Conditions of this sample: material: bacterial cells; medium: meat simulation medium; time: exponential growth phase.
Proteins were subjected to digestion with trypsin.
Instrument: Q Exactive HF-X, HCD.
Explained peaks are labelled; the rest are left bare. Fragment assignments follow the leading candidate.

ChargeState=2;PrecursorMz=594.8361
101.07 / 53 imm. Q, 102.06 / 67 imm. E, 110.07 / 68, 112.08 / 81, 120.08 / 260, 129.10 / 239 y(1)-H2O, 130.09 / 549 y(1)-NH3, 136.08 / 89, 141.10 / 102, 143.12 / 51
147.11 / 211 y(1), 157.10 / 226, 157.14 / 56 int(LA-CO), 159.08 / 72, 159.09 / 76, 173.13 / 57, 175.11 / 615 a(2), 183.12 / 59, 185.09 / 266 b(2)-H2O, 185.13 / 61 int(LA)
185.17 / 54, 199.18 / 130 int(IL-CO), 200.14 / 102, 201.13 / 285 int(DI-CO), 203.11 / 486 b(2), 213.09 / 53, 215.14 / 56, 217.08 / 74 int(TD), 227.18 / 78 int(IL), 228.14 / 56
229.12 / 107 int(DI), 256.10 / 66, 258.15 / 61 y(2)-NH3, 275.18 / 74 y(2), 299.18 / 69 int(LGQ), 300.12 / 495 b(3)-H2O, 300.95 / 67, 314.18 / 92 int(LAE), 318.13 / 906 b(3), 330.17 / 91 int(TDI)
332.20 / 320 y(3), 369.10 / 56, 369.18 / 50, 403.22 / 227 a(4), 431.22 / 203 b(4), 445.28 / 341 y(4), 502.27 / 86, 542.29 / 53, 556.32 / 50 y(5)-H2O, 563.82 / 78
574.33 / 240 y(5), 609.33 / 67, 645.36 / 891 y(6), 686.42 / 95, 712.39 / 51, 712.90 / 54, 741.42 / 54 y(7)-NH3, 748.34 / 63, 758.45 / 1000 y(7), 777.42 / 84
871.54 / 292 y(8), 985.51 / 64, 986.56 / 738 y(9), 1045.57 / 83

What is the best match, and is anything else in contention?
TTDILAELGQK - 99%

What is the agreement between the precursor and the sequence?
By calculation the m/z is 594.8272, which means an error of +15.0 ppm.

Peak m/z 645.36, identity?
Assignment for m/z 645.36: y(6), i.e. the last 6 residues (AELGQK), charge 1+.